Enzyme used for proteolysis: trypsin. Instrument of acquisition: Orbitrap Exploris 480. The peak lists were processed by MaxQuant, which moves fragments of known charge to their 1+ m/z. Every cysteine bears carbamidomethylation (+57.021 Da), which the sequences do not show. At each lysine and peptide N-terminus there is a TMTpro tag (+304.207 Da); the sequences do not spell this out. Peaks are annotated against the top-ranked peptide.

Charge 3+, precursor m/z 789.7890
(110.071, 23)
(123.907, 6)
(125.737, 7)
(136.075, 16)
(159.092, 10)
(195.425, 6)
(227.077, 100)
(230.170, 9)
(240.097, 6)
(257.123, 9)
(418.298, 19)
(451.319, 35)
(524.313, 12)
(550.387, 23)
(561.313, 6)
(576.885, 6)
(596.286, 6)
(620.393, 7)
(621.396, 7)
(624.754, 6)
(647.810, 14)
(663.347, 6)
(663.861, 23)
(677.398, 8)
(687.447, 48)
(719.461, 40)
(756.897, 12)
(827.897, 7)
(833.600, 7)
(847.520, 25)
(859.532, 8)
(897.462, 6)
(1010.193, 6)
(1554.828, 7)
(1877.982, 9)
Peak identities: 687.447 [y3], 719.461 [b4], 451.319 [y1], 847.520 [b5], 110.071 [imm. H], 550.387 [y2], 418.298 [b1], 136.075 [imm. Y], 257.123 [int. QQ], 859.532 [y5], 620.393 [b3]
Candidate: ITTVQQAIDYATAHVK (confident)
Modified residues: only the fixed ones
Error: -0.1 ppm
Explained intensity: 46%
Bonds covered: 8 of 15
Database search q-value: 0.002
Neutral mass: 2366.345 Da